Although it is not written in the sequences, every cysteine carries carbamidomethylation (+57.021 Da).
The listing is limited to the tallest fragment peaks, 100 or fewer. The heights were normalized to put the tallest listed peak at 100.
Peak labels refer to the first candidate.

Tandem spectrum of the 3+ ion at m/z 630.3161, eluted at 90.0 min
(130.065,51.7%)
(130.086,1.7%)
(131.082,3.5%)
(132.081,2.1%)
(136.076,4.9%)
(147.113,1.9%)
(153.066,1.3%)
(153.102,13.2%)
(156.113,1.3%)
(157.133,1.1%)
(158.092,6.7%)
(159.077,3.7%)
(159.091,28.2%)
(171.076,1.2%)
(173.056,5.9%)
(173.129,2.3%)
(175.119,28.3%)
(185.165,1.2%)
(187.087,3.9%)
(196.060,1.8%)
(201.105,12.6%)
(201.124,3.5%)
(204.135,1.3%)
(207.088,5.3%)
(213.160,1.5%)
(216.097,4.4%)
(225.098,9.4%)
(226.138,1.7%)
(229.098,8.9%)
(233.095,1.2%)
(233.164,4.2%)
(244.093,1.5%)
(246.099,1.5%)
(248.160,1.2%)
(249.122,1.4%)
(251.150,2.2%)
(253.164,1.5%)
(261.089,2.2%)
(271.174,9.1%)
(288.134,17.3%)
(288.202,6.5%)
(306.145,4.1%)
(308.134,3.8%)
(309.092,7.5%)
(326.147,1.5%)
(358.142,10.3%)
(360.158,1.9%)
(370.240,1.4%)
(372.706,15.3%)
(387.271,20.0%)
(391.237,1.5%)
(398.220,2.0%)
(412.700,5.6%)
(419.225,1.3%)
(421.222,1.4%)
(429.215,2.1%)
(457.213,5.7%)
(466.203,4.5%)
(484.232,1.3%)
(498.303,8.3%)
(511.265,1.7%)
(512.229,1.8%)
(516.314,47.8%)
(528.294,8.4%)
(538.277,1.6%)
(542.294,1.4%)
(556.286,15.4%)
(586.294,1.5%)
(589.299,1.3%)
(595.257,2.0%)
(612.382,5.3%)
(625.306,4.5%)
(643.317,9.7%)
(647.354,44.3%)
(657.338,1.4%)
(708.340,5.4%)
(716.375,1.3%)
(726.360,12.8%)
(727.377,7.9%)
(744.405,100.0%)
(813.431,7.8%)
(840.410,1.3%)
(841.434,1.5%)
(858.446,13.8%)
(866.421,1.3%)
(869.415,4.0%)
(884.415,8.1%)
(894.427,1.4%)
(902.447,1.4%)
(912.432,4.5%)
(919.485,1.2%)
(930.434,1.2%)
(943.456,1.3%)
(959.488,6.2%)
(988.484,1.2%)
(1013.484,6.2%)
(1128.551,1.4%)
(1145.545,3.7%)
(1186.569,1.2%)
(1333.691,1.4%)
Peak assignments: y1 +R at 175.119, y2 +L at 288.202, y3 +V at 387.271, y4 +E at 516.314, y5 +M at 647.354, y6 +P at 744.405, y6 2+ at 372.706, y7 +N at 858.446, y8 +T at 959.488, b2 +GT at 159.077, b3 +F at 306.145, b4 +I at 419.225, b5 +H at 556.286, b6 +S at 643.317, b8 +TW at 930.434, b10 +TN at 1145.545, y1-NH3 at 158.092, y2-NH3 at 271.174, y3-NH3 at 370.240, y4-H2O at 498.303, y6-NH3 at 727.377, y9-NH3 at 1128.551, b3-H2O at 288.134, b5-H2O at 538.277, b6-H2O at 625.306, b7-H2O at 726.360, b8-H2O at 912.432, b9-H2O at 1013.484, a2 at 131.082, a5 at 528.294, a8 at 902.447, int(VL-CO) at 185.165, int(PM-CO) at 201.105, int(HS-H2O) at 207.088, int(VL) at 213.160, int(TN) at 216.097, int(HS) at 225.098, int(PM) at 229.098, int(ME-CO) at 233.095, int(TF) at 249.122, int(IH) at 251.150, int(ME) at 261.089, int(HST-H2O) at 308.134, int(HST) at 326.147, int(PME) at 358.142, int(MEV) at 360.158, int(FIH) at 398.220, int(PMEV) at 457.213, imm W at 159.091
Best hit: GTFIHSTWTNPMEVLR
P(correct): 99%
PTMs: none
Formula: C85H129N23O24S
Monoisotopic mass: 1887.9302 Da
Error: -1.9 ppm
Explained intensity: 73%
Backbone bonds with an ion: 13 of 15
Protein: Guanine deaminase (GDA, A0ABI7ZYE9)
Residues: 15-30
Species: Felis catus

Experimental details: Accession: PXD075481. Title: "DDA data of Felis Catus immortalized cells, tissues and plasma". The sample originates from Felis catus. Sample details: material: brain tissue; health: healthy. The enzyme used for digestion was trypsin. Acquisition: HCD on Q Exactive HF.